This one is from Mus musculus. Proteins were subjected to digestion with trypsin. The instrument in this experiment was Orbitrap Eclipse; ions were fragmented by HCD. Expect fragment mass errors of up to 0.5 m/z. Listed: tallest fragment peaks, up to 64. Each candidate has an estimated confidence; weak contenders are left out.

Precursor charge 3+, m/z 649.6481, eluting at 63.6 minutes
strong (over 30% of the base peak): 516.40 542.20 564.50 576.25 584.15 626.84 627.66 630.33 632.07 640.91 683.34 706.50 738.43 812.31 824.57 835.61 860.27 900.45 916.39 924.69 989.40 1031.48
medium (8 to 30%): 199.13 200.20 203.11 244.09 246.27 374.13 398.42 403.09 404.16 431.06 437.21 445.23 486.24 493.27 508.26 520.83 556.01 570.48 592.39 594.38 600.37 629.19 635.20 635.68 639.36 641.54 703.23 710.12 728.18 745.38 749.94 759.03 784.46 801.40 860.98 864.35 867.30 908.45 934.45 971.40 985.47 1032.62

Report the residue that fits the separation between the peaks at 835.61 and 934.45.
Delta = 98.84; match: valine (V) (residue mass 99.07).

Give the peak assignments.
b2 (200.20) | y9++ (516.40) | y4 (564.50) | b6 (629.19) | y5 (635.20) | b14-H2O++ (683.34) | y6 (706.50) | y7 (835.61) | b9 (916.39) | y8 (934.45) | y9 (1031.48) | y9 isotope (1032.62)

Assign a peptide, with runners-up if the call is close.
QANVSEVMGPVEAAPEYR
Chance of being right: 0.99

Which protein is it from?
U4/U6 small nuclear ribonucleoprotein Prp31 (Prpf31, Q8CCF0), residues 74 to 91.

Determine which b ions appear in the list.
b2, b6 and b9.